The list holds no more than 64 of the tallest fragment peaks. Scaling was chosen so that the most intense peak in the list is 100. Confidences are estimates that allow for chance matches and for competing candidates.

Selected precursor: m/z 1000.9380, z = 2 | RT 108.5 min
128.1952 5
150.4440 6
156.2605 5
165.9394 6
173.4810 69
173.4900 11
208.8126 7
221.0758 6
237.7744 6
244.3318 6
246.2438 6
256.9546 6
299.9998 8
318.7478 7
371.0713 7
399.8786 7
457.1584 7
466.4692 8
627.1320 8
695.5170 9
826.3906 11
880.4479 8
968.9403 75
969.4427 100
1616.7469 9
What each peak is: y16 1616.7469
Peptide: C(+57.02)SHNHTC(+57.02)LSSLTGGGGAER (confidence 0.60); else something else (confidence 0.40)

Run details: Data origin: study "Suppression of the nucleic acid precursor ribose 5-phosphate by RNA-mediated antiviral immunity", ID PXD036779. The sample derives from Homo sapiens. The study asks how the antiviral kinase PKR changes host glucose metabolism, and proposes that it phosphorylates and inhibits ribose 5-phosphate isomerase A (RPIA). In this proteomics part, split-Venus-tagged RPIA was co-expressed in PKR-suppressed HEK293 cells with either wild-type PKR or kinase-dead PKR (K296R). Complexes were captured by GFP-Trap to map phosphorylated residues. GFP-Trap capture from RIPA lysates; TCEP/CAA reduction-alkylation, trypsin digestion; nanoLC on Acclaim PepMap C18 (50 cm), 98 min gradient; Orbitrap Fusion Tribrid, DDA; Byonic search for phosphosites. Conditions of this sample: strain: HEK293 (PKR suppressed); material: cells; time: 48 h after transfection; extract: GFP-Trap pull-down, tryptic digest. Enzyme used for proteolysis: trypsin. Run on Orbitrap Fusion.